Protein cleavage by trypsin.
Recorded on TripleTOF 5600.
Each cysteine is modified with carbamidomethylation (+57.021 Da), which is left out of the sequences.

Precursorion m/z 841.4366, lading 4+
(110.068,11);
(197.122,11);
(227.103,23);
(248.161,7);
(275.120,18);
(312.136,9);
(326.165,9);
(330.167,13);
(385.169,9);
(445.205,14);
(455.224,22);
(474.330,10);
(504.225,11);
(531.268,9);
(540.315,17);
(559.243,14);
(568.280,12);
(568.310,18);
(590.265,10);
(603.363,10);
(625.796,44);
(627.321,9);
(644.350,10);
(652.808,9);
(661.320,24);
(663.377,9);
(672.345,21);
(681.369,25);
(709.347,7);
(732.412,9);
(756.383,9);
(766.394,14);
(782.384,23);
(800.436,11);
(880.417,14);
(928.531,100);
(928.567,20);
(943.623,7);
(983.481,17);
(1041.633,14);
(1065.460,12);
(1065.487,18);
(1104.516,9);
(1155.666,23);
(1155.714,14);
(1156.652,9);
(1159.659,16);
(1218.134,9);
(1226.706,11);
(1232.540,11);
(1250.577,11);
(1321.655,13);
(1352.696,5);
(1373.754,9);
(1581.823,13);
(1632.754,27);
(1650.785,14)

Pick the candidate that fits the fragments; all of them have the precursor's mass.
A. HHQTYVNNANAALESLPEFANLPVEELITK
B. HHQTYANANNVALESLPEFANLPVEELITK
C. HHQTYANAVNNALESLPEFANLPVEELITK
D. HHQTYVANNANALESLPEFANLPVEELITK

A, i.e. HHQTYVNNANAALESLPEFANLPVEELITK. Counting the matched b and y ions gives 20 for A, 17 for B, 17 for C and 18 for D.

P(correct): 0.99
Annotated peaks: {"int PE": 227.103, "y2": 248.161, "b2": 275.120, "int LES": 330.167, "b3-H2O": 385.169, "y4": 474.330, "b4": 504.225, "b10++": 590.265, "y5": 603.363, "b11++": 625.796, "b13-NH3++": 709.347, "y6": 732.412, "b14++": 782.384, "y14++": 800.436, "b7": 880.417, "y8": 928.531, "y9": 1041.633, "b9": 1065.487, "b20++": 1104.516, "y10": 1155.666, "y11": 1226.706, "b11-H2O": 1232.540, "b11": 1250.577, "y12": 1373.754, "y14-H2O": 1581.823, "b15-H2O": 1632.754, "b15": 1650.785}